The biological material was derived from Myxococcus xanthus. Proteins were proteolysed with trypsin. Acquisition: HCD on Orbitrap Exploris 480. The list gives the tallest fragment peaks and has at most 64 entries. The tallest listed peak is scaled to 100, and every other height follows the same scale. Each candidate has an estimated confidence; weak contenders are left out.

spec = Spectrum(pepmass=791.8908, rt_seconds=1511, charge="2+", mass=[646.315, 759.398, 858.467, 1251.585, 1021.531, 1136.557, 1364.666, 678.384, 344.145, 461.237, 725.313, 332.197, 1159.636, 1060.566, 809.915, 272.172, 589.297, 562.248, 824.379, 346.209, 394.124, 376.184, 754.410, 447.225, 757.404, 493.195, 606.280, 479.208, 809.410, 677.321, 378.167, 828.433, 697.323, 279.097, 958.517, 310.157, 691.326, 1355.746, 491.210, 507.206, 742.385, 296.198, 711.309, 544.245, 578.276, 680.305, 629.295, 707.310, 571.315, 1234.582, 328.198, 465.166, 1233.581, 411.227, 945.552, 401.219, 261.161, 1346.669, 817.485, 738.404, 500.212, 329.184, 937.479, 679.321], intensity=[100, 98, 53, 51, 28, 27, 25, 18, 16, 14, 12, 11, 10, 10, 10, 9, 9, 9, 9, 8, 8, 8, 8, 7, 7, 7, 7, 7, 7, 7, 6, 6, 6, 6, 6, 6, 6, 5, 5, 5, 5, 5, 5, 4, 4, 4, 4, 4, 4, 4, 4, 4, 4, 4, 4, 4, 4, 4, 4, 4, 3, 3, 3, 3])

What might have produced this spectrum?
  AFLDDYVIGQDQAK: 99%

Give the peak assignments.
y(6) 646.315
y(7) 759.398
y(8) 858.467
y(11) 1251.585
y(9) 1021.531
y(10) 1136.557
y(12) 1364.666
int. LDD 344.145
y(4) 461.237
b(6) 725.313
b(3) 332.197
y(5) 589.297
b(5) 562.248
b(7) 824.379
y(3) 346.209
int. DDY 394.124
int. FLD 376.184
b(4) 447.225
int. DDYV 493.195
int. DYV 378.167
a(6) 697.323
int. DY 279.097
int. FLDD 491.210
int. LDDY 507.206
b(5)-H2O 544.245
y(6)-NH3 629.295
b(6)-H2O 707.310
y(11)-H2O+i 1234.582
y(3)-H2O 328.198
y(11)-H2O 1233.581
int. FL 261.161
y(12)-H2O 1346.669
y(3)-NH3 329.184

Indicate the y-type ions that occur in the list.
y3, y4, y5, y6, y7, y8, y9, y10, y11 and y12.

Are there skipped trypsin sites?
No, none.